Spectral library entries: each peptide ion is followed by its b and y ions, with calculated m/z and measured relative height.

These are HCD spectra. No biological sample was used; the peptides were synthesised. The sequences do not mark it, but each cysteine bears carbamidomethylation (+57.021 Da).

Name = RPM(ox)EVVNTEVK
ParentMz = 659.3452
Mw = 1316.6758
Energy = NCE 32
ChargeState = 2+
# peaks
147.1128: 68 y1+, 246.1812: 93 y2+,
254.1611: 5 b2+, 364.6916: 5 b6++,
375.2238: 5 y3+, 421.7131: 7 b7++,
472.2369: 32 b8++, 476.2715: 9 y4+,
530.2391: 5 b4+, 536.7582: 5 b9++,
590.3144: 5 y5+, 629.3076: 18 b5+,
728.3760: 41 b6+, 842.4189: 34 b7+,
943.4666: 25 b8+, 1072.5092: 100 b9+,
1171.5776: 32 b10+

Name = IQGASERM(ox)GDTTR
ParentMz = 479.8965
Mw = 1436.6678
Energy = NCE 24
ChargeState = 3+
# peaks
242.1499: 14 b2+, 377.2143: 2 y3+,
534.7405: 4 y9++, 570.2591: 3 y10++,
598.7698: 100 y11++, 662.7991: 24 y12++

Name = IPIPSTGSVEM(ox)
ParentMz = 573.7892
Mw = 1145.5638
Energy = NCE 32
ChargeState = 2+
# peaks
166.0532: 100 y1+, 211.1441: 22 b2+,
295.0958: 14 y2+, 324.2282: 5 b3+,
394.1642: 3 y3+, 421.2809: 1 b4+,
508.3130: 2 b5+, 609.3607: 2 b6+,
666.3821: 2 b7+, 753.4141: 18 b8+,
823.3502: 3 y8+, 852.4825: 16 b9+,
981.5251: 20 b10+